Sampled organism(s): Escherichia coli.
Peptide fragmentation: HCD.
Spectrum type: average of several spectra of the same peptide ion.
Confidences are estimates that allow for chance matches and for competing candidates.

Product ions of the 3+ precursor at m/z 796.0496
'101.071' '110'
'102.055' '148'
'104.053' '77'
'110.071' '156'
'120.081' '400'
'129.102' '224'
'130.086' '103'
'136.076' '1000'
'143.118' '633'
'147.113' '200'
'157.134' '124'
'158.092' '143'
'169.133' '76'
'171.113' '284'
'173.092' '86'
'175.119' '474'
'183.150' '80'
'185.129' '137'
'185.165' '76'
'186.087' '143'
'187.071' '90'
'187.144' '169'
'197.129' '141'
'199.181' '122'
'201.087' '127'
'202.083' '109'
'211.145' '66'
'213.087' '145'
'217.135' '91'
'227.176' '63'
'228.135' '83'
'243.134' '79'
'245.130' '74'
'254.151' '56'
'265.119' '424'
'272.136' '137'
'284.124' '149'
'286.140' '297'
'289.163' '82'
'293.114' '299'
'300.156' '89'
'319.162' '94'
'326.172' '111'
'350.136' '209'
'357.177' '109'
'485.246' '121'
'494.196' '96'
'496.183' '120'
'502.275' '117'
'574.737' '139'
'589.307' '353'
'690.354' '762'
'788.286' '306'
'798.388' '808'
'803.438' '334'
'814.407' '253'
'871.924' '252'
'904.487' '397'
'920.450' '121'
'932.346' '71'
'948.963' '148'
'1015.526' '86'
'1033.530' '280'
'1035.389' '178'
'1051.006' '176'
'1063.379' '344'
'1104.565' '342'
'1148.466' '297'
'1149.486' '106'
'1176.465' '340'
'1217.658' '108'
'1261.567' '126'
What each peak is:
175.12  y1 +R
289.16  y2 +N
502.28  y4 +NV
589.31  y5 +S
690.35  y6 +T
803.44  y7 +L
904.49  y8 +T
1033.53  y9 +E
1104.57  y10 +A
1217.66  y11 +I
293.11  b2 +YE
350.14  b3 +G
158.09  y1-NH3
272.14  y2-NH3
485.25  y4-NH3
1015.53  y9-H2O
265.12  a2
157.13  internal IA-CO
173.09  internal AE-CO
185.13  internal IA
187.07  internal EG
199.18  internal II-CO
201.09  internal AE
202.08  internal SN
227.18  internal II
102.06  Imm-E
104.05  Imm-M
120.08  Imm-F
136.08  Imm-Y
Candidate: YEGFGPNGSM[Oxidation]IIAETLTSNVNR (high)
Species: Escherichia coli